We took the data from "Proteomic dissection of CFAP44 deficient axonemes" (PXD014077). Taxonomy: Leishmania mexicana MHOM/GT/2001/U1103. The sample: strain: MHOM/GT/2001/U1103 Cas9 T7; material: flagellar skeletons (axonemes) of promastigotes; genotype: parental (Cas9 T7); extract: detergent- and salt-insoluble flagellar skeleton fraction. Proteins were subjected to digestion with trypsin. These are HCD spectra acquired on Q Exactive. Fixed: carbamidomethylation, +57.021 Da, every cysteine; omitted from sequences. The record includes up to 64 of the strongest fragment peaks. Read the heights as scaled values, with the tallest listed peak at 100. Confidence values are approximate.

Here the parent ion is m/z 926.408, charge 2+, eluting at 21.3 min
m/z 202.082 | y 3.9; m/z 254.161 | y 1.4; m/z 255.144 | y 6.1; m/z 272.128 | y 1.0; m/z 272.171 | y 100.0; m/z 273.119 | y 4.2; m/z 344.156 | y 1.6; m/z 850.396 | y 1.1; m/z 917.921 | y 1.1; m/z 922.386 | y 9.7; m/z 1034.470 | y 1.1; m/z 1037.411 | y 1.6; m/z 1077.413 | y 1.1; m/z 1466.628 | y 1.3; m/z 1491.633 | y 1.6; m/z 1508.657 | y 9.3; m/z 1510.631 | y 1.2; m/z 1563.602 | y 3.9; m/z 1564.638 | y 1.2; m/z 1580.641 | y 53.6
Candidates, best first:
- SNAAAEDVYNRNCDPR	90%
Modified residues: only the fixed ones | Elemental formula: C73H114N26O29S | Calculated mass: 1850.7966 Da | Share of listed intensity explained: 90% | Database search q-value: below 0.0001 | Protein match: Cilia- and flagella-associated protein 206 (LMXM_36_6030, E9AU38) | Position in protein: 274-289 | Taxon: Leishmania mexicana | Order not shown by the fragments: S1-N2, A5-D14, P15-R16
Assignments:
m/z 202.082 | y 3.9 | label b(2); m/z 254.161 | y 1.4 | label y(2)-H2O; m/z 255.144 | y 6.1 | label y(2)-NH3; m/z 272.128 | y 1.0 | label unknown; m/z 272.171 | y 100.0 | label y(2); m/z 273.119 | y 4.2 | label b(3); m/z 344.156 | y 1.6 | label b(4); m/z 850.396 | y 1.1 | label unknown; m/z 917.921 | y 1.1 | label unknown; m/z 922.386 | y 9.7 | label unknown; m/z 1034.470 | y 1.1 | label unknown; m/z 1037.411 | y 1.6 | label unknown; m/z 1077.413 | y 1.1 | label unknown; m/z 1466.628 | y 1.3 | label unknown; m/z 1491.633 | y 1.6 | label y(12)-NH3; m/z 1508.657 | y 9.3 | label y(12); m/z 1510.631 | y 1.2 | label unknown; m/z 1563.602 | y 3.9 | label b(14)-NH3; m/z 1564.638 | y 1.2 | label unknown; m/z 1580.641 | y 53.6 | label b(14)